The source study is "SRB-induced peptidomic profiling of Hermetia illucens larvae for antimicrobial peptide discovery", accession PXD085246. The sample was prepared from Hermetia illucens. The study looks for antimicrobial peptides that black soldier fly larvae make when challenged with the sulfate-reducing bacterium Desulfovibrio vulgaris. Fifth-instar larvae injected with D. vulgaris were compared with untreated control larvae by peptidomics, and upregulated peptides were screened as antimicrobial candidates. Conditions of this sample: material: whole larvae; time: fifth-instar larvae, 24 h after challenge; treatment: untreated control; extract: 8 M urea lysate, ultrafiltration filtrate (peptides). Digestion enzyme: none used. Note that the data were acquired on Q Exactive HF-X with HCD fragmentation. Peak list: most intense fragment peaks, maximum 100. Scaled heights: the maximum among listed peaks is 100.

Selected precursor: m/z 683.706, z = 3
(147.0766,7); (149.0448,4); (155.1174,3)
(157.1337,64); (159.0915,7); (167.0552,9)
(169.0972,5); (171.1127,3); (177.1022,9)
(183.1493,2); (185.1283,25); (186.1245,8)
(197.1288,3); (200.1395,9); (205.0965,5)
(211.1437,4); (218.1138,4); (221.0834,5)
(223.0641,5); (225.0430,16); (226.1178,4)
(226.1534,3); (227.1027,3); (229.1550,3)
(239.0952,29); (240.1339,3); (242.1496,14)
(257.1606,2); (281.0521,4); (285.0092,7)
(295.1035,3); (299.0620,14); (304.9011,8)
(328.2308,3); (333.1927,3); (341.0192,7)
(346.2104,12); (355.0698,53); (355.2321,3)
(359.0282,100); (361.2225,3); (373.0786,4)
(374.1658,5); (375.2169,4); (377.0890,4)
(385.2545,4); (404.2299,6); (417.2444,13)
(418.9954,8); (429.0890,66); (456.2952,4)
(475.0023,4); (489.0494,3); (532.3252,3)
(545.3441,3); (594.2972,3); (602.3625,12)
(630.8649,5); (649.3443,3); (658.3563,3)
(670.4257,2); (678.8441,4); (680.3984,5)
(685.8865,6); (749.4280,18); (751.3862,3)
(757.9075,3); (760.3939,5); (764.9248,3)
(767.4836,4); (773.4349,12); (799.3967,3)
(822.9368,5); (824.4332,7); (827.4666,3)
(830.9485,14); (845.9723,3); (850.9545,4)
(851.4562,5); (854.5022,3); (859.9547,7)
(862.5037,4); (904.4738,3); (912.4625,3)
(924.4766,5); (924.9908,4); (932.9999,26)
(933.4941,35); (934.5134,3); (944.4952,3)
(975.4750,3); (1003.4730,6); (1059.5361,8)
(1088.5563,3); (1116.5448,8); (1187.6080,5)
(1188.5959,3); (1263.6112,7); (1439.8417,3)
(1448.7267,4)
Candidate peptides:
* ALGFDWVRNQIFGKAKAQ (0.99)
Modifications: none; Elemental formula: C95H145N27O24; Theoretical neutral mass: 2048.0956 Da; Cleavages seen: 15 of 17; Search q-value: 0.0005; Source protein: Trifunctional enzyme subunit alpha, mitochondrial (HERILL_LOCUS8371, A0A7R8YUR0); Species: Hermetia illucens; Residues whose order the peaks leave open: A1-L2, R8-N9
What each peak is: 147.0766 y1, 157.1337 a2, 159.0915 Imm-W, 185.1283 b2, 218.1138 y2, 242.1496 b3, 257.1606 internal GKA, 333.1927 internal FGK, 346.2104 y3, 375.2169 y7²⁺, 385.2545 internal GKAK, 404.2299 internal FGKA, 417.2444 y4, 545.3441 y5, 594.2972 b10²⁺, 602.3625 y6, 630.8649 y11²⁺, 680.3984 y12²⁺, 749.4280 y7, 764.9248 y13-NH3²⁺, 773.4349 y13²⁺, 830.9485 y14²⁺, 862.5037 y8, 904.4738 y15²⁺, 924.4766 y16-NH3²⁺, 932.9999 y16²⁺, 933.4941 y16²⁺ 13C, 1059.5361 b9, 1187.6080 b10